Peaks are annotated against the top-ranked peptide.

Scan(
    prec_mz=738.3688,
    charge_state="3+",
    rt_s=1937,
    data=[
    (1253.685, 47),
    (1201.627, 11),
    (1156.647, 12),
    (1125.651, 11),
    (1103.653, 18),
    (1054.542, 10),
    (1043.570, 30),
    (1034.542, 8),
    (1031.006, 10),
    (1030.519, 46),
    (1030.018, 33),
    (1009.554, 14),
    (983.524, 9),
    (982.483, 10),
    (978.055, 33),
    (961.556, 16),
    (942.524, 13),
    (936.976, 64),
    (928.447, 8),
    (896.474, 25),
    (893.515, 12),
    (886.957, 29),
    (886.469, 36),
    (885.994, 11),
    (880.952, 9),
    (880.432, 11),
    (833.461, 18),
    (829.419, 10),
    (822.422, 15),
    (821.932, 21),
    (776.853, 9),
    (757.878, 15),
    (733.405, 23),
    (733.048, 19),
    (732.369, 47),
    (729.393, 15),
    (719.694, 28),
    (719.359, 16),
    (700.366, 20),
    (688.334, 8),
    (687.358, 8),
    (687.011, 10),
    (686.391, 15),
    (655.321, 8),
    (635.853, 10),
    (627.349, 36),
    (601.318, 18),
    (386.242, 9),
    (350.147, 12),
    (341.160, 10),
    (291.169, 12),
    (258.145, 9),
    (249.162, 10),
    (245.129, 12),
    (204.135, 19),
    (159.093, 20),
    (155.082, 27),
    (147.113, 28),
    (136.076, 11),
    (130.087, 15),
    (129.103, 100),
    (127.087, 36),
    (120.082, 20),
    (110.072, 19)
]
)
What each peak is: 120.082 = imm(F), 127.087 = a2, 129.103 = y1-H2O, 130.087 = y1-NH3, 136.076 = imm(Y), 147.113 = y1, 155.082 = b2, 159.093 = imm(W), 204.135 = y2, 291.169 = y3, 341.160 = b3, 635.853 = y11 2+, 687.011 = y17 3+, 688.334 = y6, 700.366 = y12 2+, 719.359 = y18 3+, 719.694 = y18 3+ isotope, 732.369 = parent-H2O 3+, 757.878 = y13 2+, 821.932 = y14 2+, 880.432 = b15 2+, 928.447 = y16-NH3 2+, 936.976 = y16 2+, 1030.018 = y17 2+, 1030.519 = y17 2+ isotope
Possible identities:
* GPWTEKDEAIREIFSYSGK 0.99
Mods: none
Molecular formula: C100H149N25O32
Explained intensity: 50%
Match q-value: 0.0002
Stretches of unproven order: T4-E5, A9-I13, F14-S15
Another precursor seems to contribute: KMALELFKPFIYSKLEEK (3+), giving 686.391 = b6, 833.461 = b7, 896.474 = y7, 961.556 = b8, 1253.685 = y10

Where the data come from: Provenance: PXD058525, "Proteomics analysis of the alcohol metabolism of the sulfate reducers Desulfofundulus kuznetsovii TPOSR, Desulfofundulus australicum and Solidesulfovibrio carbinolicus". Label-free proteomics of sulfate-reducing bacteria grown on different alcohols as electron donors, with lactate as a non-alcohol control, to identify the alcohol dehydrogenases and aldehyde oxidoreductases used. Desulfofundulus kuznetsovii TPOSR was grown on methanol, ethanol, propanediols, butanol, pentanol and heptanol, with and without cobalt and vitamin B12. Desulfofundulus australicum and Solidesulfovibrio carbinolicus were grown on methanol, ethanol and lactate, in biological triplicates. Sample details: material: cells; genotype: wild type; treatment: electron donor: ethanol; dose: 20 mM; medium: sulfate basal medium with cobalt and vitamin B12; time: mid-exponential phase. Proteolytic enzyme: trypsin. Precursors were fragmented using HCD; instrument: Orbitrap Exploris 480.